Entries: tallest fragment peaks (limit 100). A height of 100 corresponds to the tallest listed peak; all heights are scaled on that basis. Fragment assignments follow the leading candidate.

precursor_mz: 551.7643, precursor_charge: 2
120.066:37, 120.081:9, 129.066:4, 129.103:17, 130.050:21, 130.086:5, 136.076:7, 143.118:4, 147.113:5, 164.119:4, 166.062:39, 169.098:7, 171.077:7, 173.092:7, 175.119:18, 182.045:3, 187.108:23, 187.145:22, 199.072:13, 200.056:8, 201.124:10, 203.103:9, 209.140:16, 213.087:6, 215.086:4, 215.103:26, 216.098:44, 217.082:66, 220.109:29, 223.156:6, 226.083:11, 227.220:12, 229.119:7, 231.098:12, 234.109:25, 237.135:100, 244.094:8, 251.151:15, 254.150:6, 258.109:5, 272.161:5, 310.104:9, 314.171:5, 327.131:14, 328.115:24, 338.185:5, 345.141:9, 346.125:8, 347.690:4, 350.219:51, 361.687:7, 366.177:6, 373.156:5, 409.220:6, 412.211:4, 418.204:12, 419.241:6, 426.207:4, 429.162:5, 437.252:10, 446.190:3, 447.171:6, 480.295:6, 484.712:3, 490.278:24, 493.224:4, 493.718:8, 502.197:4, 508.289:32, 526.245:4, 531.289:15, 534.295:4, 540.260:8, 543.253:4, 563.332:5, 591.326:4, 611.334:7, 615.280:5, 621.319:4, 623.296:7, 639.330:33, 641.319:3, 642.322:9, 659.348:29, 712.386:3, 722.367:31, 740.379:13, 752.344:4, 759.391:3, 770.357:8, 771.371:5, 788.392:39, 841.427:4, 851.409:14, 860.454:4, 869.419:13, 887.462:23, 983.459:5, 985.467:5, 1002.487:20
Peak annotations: {"y1": 120.066, "LS internal": 201.124, "TE-CO internal": 203.103, "a2": 209.140, "TE-H2O internal": 213.087, "y2-H2O": 216.098, "y2-NH3": 217.082, "HL-CO internal": 223.156, "EN-H2O internal": 226.083, "TE internal": 231.098, "y2": 234.109, "b2": 237.135, "EN internal": 244.094, "HL internal": 251.151, "LSA-H2O internal": 254.150, "LSA internal": 272.161, "HLS internal": 338.185, "y3-H2O": 345.141, "y3-NH3": 346.125, "b3": 350.219, "b7-H2O 2+": 361.687, "HLSA internal": 409.220, "b4-H2O": 419.241, "b8-H2O 2+": 426.207, "b4": 437.252, "y4-H2O": 446.190, "y4-NH3": 447.171, "a5": 480.295, "b5-H2O": 490.278, "y9-H2O 2+": 493.224, "y9-NH3 2+": 493.718, "b5": 508.289, "precursor-NH3 2+": 543.253, "a6": 611.334, "b6-H2O": 621.319, "b6": 639.330, "a7": 712.386, "b7-H2O": 722.367, "b7": 740.379, "a8": 841.427, "b8-H2O": 851.409, "b8": 869.419, "b9": 983.459}
Peptide call: VHLSAMTENT
Probability: 99%
Other contenders: nothing close
Chemical formula: C45H75N13O17S
Theoretical neutral mass: 1101.5125 Da
Error: +1.4 ppm
Backbone bonds with an ion: 8 of 9
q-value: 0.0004
Protein match: Vitellogenin 5 precursor (vtg5, A0A8M1N6R0)
Location: 58-67
Species: Danio rerio
Termini: one end was not made by the enzyme

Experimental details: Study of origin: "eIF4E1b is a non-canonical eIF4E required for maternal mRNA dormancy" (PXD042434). Source organism: Danio rerio. Enzyme: trypsin. Fragment ions were generated by HCD.